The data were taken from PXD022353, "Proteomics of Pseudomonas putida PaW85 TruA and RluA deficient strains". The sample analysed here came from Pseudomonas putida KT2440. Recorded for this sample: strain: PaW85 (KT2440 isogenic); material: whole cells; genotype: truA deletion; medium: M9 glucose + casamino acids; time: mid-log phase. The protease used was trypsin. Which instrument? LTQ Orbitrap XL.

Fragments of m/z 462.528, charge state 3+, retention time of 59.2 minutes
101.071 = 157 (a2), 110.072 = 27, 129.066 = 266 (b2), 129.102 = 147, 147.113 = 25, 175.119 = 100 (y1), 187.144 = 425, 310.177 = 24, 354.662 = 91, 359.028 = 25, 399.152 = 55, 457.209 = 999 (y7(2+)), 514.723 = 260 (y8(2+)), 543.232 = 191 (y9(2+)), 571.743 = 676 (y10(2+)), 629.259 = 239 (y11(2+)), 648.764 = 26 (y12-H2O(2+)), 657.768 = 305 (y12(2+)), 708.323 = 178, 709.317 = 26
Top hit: AGDGGN[Deamidated]GC[Carbamidomethyl]MSFRR 99%
Calculated monoisotopic mass: 1384.5612 Da
Share of listed intensity explained: 76%
Cleavages seen: 7 of 12
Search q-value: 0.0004
Protein match: GTPase Obg (obg, Q88Q08)
Taxon: Pseudomonas putida
Order not fixed by the main ion series: G7-R12